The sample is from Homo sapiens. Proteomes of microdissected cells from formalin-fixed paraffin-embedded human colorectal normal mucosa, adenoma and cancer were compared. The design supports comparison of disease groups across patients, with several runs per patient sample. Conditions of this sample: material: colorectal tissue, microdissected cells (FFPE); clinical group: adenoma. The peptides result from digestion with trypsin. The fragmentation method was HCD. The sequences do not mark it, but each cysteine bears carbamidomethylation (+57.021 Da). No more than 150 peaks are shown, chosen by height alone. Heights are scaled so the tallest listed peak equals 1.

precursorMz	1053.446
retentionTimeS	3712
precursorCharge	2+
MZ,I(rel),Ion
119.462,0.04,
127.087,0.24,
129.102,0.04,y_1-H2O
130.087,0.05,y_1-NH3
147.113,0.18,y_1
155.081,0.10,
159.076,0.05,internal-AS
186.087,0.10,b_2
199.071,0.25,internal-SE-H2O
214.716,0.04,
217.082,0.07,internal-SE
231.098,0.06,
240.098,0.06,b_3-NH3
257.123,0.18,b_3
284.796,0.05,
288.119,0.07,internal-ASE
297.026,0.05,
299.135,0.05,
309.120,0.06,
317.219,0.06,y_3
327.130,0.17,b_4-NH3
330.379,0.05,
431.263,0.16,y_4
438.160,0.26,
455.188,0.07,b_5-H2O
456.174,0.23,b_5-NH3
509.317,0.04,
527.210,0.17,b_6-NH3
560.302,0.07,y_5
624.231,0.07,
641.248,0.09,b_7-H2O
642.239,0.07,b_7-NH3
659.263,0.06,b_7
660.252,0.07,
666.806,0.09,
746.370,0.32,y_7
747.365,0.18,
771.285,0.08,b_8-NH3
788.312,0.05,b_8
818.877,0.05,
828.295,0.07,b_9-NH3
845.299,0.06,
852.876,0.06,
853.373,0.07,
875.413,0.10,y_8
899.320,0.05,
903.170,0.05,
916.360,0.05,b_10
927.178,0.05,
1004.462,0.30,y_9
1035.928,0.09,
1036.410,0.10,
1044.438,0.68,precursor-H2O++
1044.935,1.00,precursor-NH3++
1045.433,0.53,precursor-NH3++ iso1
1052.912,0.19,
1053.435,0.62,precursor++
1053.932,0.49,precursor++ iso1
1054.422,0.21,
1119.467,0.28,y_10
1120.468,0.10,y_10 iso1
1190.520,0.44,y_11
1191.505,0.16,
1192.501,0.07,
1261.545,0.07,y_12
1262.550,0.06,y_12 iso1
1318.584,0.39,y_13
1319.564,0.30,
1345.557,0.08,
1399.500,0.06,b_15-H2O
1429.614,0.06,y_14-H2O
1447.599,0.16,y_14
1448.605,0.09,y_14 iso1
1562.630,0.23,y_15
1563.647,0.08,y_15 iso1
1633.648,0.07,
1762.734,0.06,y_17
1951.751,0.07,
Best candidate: QGASEADEGAADEEGEENGLK (prob. 0.99)
Mods: none; Calculated mass: 2104.8669 Da; Share of listed intensity explained: 73%; Bond coverage: 16 of 20; Protein match: Ankyrin repeat and SAM domain-containing protein 4B (ANKS4B, Q8N8V4); Position in protein: 306-326; Protein's organism: Homo sapiens; Measured neutral mass: 2104.877 Da; Order not shown by the fragments: Q1-G2, E5-A6, G15-E16, G19-L20